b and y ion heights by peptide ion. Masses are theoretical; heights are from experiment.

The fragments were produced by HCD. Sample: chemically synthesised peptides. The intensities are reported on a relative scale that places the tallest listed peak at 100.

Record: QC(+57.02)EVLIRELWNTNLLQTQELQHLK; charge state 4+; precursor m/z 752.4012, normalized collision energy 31
- 147.113 24 = y1
- 260.197 20 = y2
- 289.096 17 = b2
- 397.256 33 = y3
- 418.139 7 = b3
- 498.777 9 = y8++
- 514.763 9 = b8++
- 517.208 7 = b4
- 525.314 24 = y4
- 562.807 19 = y9++
- 571.305 9 = b9++
- 619.349 13 = y10++
- 630.292 6 = b5
- 638.398 37 = y5
- 664.345 9 = b10++
- 675.891 4 = y11++
- 721.366 17 = b11++
- 732.912 7 = y12++
- 767.441 44 = y6
- 771.890 9 = b12++
- 783.436 7 = y13++
- 828.912 20 = b13++
- 830.799 9 = y20+++
- 840.457 9 = y14++
- 885.454 19 = b14++
- 895.500 39 = y7
- 899.477 7 = b7
- 933.497 22 = y15++
- 996.547 100 = y8
- 1006.025 6 = b16++
- 1028.519 9 = b8
- 1124.606 96 = y9
- 1141.603 17 = b9
- 1237.690 30 = y10
- 1327.683 6 = b10

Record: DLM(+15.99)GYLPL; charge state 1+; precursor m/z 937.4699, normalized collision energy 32
- 229.118 7 = b2
- 229.155 57 = y2
- 342.239 18 = y3
- 376.154 37 = b3
- 433.175 99 = b4
- 596.238 100 = b5
- 709.323 17 = b6

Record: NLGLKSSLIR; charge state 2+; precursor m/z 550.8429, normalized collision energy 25
- 175.119 21 = y1
- 228.134 53 = b2
- 285.156 51 = b3
- 288.203 5 = y2
- 352.227 5 = y6++
- 398.240 19 = b4
- 408.769 5 = y7++
- 437.279 100 = y8++
- 488.319 9 = y4
- 493.821 51 = y9++
- 526.335 5 = b5
- 575.351 70 = y5
- 613.367 5 = b6
- 703.446 77 = y6
- 813.483 2 = b8
- 816.530 19 = y7
- 873.552 95 = y8
- 926.567 9 = b9